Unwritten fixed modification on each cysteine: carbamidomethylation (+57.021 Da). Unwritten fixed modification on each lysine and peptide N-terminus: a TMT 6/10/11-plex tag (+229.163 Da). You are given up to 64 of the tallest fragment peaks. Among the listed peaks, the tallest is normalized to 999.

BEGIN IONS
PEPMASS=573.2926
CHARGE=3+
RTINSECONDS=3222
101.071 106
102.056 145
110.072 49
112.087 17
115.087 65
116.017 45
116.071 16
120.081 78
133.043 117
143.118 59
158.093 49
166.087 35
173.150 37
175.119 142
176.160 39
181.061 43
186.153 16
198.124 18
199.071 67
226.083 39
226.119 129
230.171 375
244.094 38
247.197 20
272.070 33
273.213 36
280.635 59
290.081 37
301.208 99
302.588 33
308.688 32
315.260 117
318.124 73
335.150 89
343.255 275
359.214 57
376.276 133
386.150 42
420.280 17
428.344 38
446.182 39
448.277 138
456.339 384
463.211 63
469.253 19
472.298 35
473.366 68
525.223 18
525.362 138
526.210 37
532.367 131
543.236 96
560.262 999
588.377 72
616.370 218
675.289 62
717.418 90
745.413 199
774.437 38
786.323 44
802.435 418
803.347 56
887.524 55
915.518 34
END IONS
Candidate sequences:
  LLCEGLQDPQCR, probability 99%
PTMs: only the fixed ones
Formula: C68[13C]4H121N20[15N]O23S2
Intensity explained: 75%
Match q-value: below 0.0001
Source protein: Ribonuclease inhibitor (Rnh1, Q91VI7)
Taxon: Mus musculus
Measured neutral mass: 1716.856 Da
Peak labels:
* 175.119 = y1
* 335.150 = y2
* 463.211 = y3
* 560.262 = y4
* 280.635 = y4^2+
* 675.289 = y5
* 803.347 = y6
* 343.255 = b1
* 456.339 = b2
* 616.370 = b3
* 745.413 = b4
* 802.435 = b5
* 915.518 = b6
* 158.093 = y1-NH3
* 318.124 = y2-NH3
* 446.182 = y3-NH3
* 543.236 = y4-NH3
* 786.323 = y6-NH3
* 315.260 = a1
* 428.344 = a2
* 588.377 = a3
* 717.418 = a4
* 774.437 = a5
* 887.524 = a6
* 198.124 = int. PQ-CO
* 226.119 = int. PQ
* 244.094 = int. QD
* 272.070 = int. CE-H2O
* 290.081 = int. CE
* 386.150 = int. PQC
* 101.071 = Imm-Q
* 102.056 = Imm-E
* 112.087 = Imm-R-NH3
* 133.043 = Imm-C(cam)
* 230.171 = tag ion

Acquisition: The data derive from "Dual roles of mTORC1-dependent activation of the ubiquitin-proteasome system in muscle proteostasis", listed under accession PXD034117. Organism(s): Mus musculus. Conditions of this sample: material: skeletal muscle. Proteins were cut into peptides with trypsin. Recorded on Q Exactive HF.